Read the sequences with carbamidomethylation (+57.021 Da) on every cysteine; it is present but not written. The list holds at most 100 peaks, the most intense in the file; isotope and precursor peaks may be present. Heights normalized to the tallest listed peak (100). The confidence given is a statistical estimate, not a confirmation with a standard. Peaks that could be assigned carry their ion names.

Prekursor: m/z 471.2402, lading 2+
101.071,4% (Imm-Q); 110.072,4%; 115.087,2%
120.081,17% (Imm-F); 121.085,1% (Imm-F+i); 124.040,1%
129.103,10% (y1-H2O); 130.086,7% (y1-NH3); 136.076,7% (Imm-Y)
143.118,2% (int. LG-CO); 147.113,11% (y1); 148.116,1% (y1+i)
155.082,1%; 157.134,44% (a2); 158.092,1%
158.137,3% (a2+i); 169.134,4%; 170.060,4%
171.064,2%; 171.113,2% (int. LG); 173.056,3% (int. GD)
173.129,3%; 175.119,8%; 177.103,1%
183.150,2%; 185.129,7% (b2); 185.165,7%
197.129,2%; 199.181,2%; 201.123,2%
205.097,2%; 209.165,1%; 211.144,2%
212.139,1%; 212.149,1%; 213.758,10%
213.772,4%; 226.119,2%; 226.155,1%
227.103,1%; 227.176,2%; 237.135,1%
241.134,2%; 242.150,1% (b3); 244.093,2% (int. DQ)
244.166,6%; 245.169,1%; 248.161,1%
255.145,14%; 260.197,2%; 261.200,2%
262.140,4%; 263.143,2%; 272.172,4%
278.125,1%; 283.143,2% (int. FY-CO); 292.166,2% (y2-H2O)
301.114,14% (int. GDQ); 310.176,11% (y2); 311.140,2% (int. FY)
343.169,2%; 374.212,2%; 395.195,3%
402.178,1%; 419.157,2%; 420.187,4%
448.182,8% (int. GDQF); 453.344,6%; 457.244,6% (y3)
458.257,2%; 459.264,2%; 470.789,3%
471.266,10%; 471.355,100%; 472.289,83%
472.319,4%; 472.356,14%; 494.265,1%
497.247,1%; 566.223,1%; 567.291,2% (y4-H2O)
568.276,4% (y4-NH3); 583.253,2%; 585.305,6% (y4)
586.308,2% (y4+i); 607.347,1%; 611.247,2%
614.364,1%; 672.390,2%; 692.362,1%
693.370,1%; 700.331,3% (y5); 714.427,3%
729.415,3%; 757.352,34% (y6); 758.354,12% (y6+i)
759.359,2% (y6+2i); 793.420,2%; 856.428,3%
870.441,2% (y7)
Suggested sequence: ALGDQFYK (very high)
Modifications: none | Formula: C44H64N10O13 | Calculated monoisotopic mass: 940.4654 Da | Explained intensity: 38% | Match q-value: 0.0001 | Species: Homo sapiens | Neutral mass: 940.466 Da | Order taken from the database: none

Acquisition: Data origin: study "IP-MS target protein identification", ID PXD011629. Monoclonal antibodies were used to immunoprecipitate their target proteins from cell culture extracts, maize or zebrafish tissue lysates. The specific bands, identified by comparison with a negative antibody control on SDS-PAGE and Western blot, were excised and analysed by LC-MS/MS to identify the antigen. Sample details: material: SDS-PAGE gel band of immunoprecipitate; treatment: immunoprecipitation with monoclonal antibody; extract: antibody pull-down, in-gel digest. Digestion protease: trypsin. Fragmentation method: HCD.